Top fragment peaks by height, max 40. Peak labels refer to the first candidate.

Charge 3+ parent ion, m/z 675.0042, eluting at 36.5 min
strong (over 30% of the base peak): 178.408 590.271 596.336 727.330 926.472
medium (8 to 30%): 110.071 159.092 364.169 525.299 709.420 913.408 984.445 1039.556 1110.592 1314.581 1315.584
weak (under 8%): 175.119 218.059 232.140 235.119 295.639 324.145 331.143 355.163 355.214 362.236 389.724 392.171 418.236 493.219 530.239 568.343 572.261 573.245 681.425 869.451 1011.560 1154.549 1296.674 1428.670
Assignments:
* 175.119 = y1 +R
* 232.140 = y2 +G
* 392.171 = y3 +C[Carbamidomethyl]
* 493.219 = y4 +T
* 590.271 = y5 +P
* 295.639 = y5(2+)
* 727.330 = y6 +H
* 364.169 = y6(2+)
* 913.408 = y7 +W
* 984.445 = y8 +A
* 1154.549 = y10 +GL
* 1314.581 = y11 +C[Carbamidomethyl]
* 362.236 = b1 +[TMTpro]-G
* 525.299 = b2 +Y
* 596.336 = b3 +A
* 709.420 = b4 +I
* 869.451 = b5 +C[Carbamidomethyl]
* 926.472 = b6 +G
* 1039.556 = b7 +L
* 1110.592 = b8 +A
* 1296.674 = b9 +W
* 572.261 = y5-18
* 573.245 = y5-17
* 355.163 = y6-18(2+)
* 568.343 = a3
* 681.425 = a4
* 1011.560 = a7
* 218.059 = internal-C[Carbamidomethyl]G
* 235.119 = internal-HP
* 324.145 = internal-WH
* 331.143 = internal-IC[Carbamidomethyl]G
* 110.071 = imm(H)
* 159.092 = imm(W)
* 1315.584 = y11+i
Proposed peptide: [TMTpro]-GYAIC[Carbamidomethyl]GLAWHPTC[Carbamidomethyl]GR
Certainty: high
PTMs: a TMTpro tag on the N-terminus, carbamidomethylation on C5 and carbamidomethylation on C13 | Molecular formula: C83[13C]7H136N24[15N]2O23S2 | Error: +0.9 ppm | Intensity explained: 85% | Bonds covered: 14 of 14 | Neutral mass: 2021.991 Da

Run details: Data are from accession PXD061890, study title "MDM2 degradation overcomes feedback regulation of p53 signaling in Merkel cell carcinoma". Source species: Homo sapiens. The digestion used trypsin. The spectra come from Orbitrap Fusion Lumos, and fragmentation was by HCD.